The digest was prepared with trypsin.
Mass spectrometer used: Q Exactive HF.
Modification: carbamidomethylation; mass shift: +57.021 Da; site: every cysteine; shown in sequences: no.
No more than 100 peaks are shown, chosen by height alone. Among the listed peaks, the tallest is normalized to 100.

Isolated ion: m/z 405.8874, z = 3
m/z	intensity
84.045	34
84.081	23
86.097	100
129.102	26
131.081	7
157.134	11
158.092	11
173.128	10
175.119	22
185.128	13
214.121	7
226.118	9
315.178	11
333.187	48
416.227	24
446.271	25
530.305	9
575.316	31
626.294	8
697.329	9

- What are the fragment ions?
  - y1 +R, 175.12
- y3 +SA, 333.19
- y4 +I, 446.27
- y5 +E, 575.32
- b2 +KW, 315.18
- b2(2+), 158.09
- b3 +T, 416.23
- internal PQ, 226.12
- E-H2O immonium, 84.05
- K-NH3 immonium, 84.08
- L/I immonium, 86.10

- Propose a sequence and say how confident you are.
  KWTPQEISAR
How sure: 99%
Close rivals: none close

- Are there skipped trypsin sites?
  1, on the C-terminal side of K1.

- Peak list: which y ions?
  y1, y3, y4 and y5.

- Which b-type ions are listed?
  b2 and b3.